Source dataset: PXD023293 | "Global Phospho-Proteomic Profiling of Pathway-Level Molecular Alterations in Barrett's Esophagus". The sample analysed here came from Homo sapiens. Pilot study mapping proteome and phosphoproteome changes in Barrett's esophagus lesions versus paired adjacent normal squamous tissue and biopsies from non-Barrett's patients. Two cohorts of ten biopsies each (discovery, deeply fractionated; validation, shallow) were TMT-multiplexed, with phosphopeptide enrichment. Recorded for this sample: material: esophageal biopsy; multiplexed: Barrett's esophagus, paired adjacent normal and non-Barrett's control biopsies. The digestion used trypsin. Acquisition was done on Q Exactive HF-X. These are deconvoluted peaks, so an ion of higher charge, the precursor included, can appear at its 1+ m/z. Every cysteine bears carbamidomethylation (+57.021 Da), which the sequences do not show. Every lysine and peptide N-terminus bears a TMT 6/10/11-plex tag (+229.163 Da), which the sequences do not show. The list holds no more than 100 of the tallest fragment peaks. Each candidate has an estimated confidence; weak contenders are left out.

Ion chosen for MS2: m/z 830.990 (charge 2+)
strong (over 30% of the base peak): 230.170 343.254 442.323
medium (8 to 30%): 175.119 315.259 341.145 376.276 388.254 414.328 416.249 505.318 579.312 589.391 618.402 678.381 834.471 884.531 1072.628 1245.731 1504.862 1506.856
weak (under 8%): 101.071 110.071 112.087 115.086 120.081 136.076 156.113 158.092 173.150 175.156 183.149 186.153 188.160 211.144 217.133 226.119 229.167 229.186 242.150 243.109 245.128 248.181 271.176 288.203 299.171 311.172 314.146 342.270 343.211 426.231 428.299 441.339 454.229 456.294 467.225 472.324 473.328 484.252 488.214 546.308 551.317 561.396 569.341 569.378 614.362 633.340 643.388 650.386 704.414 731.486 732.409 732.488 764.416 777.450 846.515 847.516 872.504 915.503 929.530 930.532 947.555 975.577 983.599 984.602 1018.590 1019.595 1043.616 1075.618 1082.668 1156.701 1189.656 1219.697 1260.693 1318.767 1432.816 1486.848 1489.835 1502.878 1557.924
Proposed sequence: WYVVGLAGNAILR, very high, 99%
Mods: only the fixed ones
Monoisotopic mass: 1659.9664 Da
Cleavages seen: 12 of 12
Source protein: Neutrophil gelatinase-associated lipocalin (LCN2, P80188)
Protein positions: 51-63
Species: Homo sapiens
Order not fixed by the main ion series: none
Identified fragments:
Imm-R-NH3: 112.087
Imm-Y: 136.076
y_1-NH3: 158.092
y_1: 175.119
tag ion: 230.170
int GLA: 242.150
int AGN: 243.109
y_2-NH3: 271.176
y_2: 288.203
int NAI: 299.171
int AGNA: 314.146
a_1: 388.254
b_1: 416.249
y_4: 472.324
a_2: 551.317
y_5-NH3: 569.341
b_2: 579.312
y_6: 643.388
a_3: 650.386
b_3: 678.381
b_4: 777.450
b_5: 834.471
y_9: 884.531
b_6: 947.555
y_10: 983.599
b_7: 1018.590
b_8: 1075.618
y_11: 1082.668
b_9: 1189.656
y_12: 1245.731
b_10: 1260.693